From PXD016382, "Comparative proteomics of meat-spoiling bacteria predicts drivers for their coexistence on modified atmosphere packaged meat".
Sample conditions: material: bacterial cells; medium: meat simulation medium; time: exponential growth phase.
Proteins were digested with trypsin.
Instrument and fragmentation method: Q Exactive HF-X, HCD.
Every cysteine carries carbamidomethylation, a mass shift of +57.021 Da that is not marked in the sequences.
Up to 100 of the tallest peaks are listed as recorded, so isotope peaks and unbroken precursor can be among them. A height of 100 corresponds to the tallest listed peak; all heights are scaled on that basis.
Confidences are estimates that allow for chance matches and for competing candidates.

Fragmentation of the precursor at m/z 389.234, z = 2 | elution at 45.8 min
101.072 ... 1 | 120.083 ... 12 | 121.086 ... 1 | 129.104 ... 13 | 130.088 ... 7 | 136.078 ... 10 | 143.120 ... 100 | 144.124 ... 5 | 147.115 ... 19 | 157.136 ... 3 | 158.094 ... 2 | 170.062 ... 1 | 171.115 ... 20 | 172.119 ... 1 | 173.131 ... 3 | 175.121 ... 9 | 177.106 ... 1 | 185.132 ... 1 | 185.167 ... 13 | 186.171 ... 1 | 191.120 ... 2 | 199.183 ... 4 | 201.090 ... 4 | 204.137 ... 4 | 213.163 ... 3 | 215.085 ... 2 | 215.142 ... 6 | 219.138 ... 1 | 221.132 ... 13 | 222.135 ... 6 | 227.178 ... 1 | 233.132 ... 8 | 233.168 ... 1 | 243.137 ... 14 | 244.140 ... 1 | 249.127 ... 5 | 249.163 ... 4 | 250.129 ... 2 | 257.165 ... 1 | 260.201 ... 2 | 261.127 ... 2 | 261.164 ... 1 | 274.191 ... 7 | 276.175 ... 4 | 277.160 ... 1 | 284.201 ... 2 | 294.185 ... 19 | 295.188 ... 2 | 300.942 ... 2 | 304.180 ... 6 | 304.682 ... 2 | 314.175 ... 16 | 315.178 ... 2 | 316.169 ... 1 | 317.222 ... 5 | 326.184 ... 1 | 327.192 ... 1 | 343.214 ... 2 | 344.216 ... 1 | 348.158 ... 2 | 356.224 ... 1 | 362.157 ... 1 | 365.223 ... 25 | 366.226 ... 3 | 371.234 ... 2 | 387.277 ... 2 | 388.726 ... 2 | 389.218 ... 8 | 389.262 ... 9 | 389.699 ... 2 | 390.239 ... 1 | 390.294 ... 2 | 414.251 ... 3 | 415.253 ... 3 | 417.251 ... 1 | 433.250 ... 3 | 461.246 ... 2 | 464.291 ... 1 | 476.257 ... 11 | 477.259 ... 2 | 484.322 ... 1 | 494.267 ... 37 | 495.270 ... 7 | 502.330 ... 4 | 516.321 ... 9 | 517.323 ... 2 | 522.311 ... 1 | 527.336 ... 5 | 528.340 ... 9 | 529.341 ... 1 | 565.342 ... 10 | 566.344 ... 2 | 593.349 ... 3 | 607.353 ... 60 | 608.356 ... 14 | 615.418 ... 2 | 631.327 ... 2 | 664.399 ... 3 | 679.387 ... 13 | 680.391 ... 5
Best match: LGISM[+15.9949]IK (very likely)
Modifications: oxidation on M5; Calculated monoisotopic mass: 776.4466 Da; Bond coverage: 5 of 6; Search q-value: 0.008; From protein: GTP pyrophosphokinase (rsh, A0A1D2KV69); Taxon: Brochothrix thermosphacta
Fragment annotation: 129.104 y1-H2O | 130.088 y1-NH3 | 143.120 a2 | 144.124 a2 M+1 | 147.115 y1 | 171.115 b2 | 172.119 b2 M+1 | 260.201 y2 | 284.201 b3 | 304.180 y5++ | 304.682 y5++ M+1 | 371.234 b4 | 461.246 ISM[+15.9949]I internal | 476.257 y4-H2O | 477.259 y4-H2O M+1 | 494.267 y4 | 495.270 y4 M+1 | 607.353 y5 | 608.356 y5 M+1